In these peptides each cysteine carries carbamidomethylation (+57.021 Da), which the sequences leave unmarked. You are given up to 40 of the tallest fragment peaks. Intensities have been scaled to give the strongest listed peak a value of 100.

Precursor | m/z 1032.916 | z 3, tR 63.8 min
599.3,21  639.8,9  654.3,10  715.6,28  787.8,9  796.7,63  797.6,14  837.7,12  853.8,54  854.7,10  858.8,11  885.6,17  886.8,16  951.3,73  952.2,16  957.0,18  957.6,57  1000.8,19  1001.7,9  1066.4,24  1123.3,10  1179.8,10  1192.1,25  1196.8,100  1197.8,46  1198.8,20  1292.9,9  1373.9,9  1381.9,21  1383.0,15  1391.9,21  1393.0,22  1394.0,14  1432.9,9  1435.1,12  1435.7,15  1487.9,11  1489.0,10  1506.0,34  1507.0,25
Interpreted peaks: y7+ = 715.6, y9+ = 885.6, y10+ = 1000.8, y12+ = 1196.8, y14+ = 1381.9, y16++ = 796.7, y17++ = 853.8, y21++ = 1066.4, y28++ = 1435.1, b12+ = 1292.9, b13+ = 1391.9, b14+ = 1506.0, b16++ = 858.8, b18++ = 951.3, b23++ = 1192.1, y16-H2O++ = 787.8, b13-H2O+ = 1373.9, b14-H2O+ = 1487.9, y10+ M+1 = 1001.7, y12+ M+1 = 1197.8, y14+ M+1 = 1383.0, b14-H2O+ M+1 = 1489.0, b14+ M+1 = 1507.0
Candidate peptides:
#1 EVPVGEELIGRIVNPLGQPVDGLGPILTSK: 90%
Mods: none
Intensity explained: 69%
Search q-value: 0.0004
Protein match: ATP synthase subunit alpha (atpA, P37808)
Position in protein: 96-125
Measured neutral mass: 3095.726 Da
Termini: one end was not made by the enzyme
Residues the ladder does not order: E1-V2, P3-I9, G10-I12, P15-L16, G17-Q18, P19-V20, G22-L23, G24-K30

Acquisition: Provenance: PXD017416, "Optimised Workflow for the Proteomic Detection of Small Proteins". Material from Bacillus subtilis subsp. subtilis str. 168 was analysed. Experimental condition: strain: 168 trp+; material: cells (intracellular proteins); extract: Lys-C digest; method: LTQ Orbitrap Elite, CID. Precursors were fragmented using CID. MS2 resolution: low (0.5 m/z tolerance).